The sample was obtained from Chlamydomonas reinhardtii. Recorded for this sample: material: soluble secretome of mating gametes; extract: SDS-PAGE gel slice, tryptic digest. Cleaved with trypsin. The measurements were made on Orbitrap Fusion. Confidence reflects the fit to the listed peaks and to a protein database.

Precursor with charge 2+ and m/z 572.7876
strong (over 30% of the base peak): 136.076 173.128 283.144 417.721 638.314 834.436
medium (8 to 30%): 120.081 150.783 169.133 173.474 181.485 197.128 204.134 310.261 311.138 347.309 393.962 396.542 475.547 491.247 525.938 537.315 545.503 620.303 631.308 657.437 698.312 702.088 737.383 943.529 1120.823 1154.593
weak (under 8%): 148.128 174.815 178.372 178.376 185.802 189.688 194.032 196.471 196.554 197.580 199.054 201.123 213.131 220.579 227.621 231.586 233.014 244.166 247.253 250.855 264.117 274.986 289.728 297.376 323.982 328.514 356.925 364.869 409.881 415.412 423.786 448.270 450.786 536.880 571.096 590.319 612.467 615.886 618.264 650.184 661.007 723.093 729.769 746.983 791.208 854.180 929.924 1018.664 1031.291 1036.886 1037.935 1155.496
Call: YFPVFTADGK (very high)
Modified residues: none
Error: +0.5 ppm
Matched intensity: 46%
Backbone bonds with an ion: 5 of 9
Protein: glycine--tRNA ligase (CHLRE_10g433000v5, A0A2K3D9Z9)
Position in protein: 693-702
Species: Chlamydomonas reinhardtii
Order not shown by the fragments: Y1-F2, T6-D8, G9-K10
Explained peaks: 204.13 y(2), 491.25 y(5), 638.31 y(6), 737.38 y(7), 834.44 y(8), 417.72 y(8)++, 311.14 b(2), 620.30 y(6)-H2O, 283.14 a(2), 169.13 int PV-CO, 197.13 int PV, 631.31 int PVFTAD, 120.08 imm(F), 136.08 imm(Y)